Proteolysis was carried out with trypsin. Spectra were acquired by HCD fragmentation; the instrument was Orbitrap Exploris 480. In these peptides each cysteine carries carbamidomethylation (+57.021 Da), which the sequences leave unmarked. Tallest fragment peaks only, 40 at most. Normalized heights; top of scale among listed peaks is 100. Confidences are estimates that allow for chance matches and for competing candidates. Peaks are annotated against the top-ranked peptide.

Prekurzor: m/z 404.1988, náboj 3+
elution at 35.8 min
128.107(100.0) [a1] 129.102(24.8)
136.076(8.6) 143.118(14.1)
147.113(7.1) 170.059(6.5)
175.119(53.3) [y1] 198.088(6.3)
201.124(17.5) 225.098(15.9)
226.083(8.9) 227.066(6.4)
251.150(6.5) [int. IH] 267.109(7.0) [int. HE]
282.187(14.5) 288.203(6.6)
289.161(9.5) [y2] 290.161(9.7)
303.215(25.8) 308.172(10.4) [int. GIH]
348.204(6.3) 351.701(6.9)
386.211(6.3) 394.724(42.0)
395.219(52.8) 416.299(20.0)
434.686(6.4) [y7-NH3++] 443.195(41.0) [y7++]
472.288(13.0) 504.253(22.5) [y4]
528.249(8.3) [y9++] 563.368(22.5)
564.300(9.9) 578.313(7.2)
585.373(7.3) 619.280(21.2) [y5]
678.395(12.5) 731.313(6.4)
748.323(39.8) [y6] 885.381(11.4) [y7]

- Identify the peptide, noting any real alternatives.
  * [Acetyl]-LGIHEDSQNR 85%
* another sequence or form 15%